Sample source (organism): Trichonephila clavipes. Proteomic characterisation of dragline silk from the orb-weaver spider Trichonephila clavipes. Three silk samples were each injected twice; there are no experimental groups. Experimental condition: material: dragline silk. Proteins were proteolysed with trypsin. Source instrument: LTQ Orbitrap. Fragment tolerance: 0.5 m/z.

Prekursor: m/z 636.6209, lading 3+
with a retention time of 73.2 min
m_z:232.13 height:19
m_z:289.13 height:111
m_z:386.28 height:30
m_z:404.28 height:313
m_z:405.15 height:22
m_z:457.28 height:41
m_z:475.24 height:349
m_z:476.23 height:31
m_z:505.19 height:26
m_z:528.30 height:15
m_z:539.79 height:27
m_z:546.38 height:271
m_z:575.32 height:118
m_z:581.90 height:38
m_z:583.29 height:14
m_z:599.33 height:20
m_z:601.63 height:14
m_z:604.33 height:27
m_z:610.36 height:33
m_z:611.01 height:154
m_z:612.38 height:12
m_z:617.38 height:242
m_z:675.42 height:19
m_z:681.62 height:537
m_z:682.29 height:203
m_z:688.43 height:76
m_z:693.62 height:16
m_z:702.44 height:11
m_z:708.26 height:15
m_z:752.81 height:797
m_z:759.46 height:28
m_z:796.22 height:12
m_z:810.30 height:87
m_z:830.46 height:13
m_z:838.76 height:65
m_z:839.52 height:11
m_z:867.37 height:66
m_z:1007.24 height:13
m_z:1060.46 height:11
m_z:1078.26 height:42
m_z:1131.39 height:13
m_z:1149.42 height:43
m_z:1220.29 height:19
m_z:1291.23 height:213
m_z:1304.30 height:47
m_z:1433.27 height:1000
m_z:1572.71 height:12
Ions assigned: y3 (289.13), y4 (404.28), y5 (475.24), y6 (546.38), y7 (617.38), y8 (688.43), y9 (759.46), y10 (830.46), b13 (1078.26), b13^2 (539.79), b14 (1149.42), b14^2 (575.32), b15^2 (611.01), b16 (1291.23), b17^2 (681.62), b19^2 (752.81), b20^2 (810.30), b21^2 (838.76), b22^2 (867.37), y4-18 (386.28), y5-18 (457.28), y4 iso1 (405.15), y5 iso1 (476.23)
Possible peptides: {"GSYGGLGGGS(fo)DAAAAAAAADGGR": 0.65, "GS(fo)YGGLGGGSDAAAAAAAADGGR": 0.10, "(fo)-GSYGGLGGGSDAAAAAAAADGGR": 0.10}
Protein match: Major ampullate spidroin 3B variant 2 (MaSp3B2, A0A8X7BMF5); Residues: 509-531; Protein's organism: Trichonephila clavipes; Precursor neutral mass: 1906.841 Da